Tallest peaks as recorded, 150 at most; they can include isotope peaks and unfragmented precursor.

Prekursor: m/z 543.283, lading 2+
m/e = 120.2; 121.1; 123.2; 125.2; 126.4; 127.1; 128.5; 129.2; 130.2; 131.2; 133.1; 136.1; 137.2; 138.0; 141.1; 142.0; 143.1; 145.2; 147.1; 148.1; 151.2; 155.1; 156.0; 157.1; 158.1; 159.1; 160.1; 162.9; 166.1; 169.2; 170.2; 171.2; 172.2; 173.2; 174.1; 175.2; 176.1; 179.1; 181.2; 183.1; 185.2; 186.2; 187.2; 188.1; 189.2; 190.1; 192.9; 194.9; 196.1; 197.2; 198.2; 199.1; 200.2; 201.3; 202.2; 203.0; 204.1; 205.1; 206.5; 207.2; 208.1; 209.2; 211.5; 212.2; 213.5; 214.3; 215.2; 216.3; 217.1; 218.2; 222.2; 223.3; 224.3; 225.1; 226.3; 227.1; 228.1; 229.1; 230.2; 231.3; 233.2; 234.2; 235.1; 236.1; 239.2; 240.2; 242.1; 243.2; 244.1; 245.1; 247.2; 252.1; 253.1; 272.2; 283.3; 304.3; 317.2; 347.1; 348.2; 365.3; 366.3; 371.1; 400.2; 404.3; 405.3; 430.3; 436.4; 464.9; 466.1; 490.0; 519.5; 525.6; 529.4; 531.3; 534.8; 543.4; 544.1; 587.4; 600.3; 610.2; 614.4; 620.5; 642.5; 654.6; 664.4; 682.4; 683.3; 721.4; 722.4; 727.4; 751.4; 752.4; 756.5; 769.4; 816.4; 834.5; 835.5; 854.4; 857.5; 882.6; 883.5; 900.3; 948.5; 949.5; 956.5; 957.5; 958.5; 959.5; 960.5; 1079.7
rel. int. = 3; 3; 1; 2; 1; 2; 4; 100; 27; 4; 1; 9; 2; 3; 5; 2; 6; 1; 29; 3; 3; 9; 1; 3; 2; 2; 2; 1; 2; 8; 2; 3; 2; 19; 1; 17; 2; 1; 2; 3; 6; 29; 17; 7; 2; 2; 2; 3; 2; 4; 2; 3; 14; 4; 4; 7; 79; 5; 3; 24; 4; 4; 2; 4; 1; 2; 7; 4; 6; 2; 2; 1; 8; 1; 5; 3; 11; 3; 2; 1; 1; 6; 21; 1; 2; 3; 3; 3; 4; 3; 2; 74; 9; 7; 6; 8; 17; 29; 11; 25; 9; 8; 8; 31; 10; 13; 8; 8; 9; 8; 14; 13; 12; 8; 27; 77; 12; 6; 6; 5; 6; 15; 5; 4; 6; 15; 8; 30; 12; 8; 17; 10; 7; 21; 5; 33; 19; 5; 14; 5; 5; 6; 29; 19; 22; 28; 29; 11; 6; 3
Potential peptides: unknown
Observed mass: 1084.551 Da

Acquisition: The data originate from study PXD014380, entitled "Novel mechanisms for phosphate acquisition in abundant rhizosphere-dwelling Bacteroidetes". The sample was prepared from Flavobacterium sp. 316. Recorded for this sample: strain: DSM2064 (UW101); treatment: phosphate deplete; dose: 50 µM KH2PO4; medium: Minimal A medium with glucose. Proteolysis: trypsin. MS used: Orbitrap Fusion ETD. Fragment tolerance: 0.5 m/z.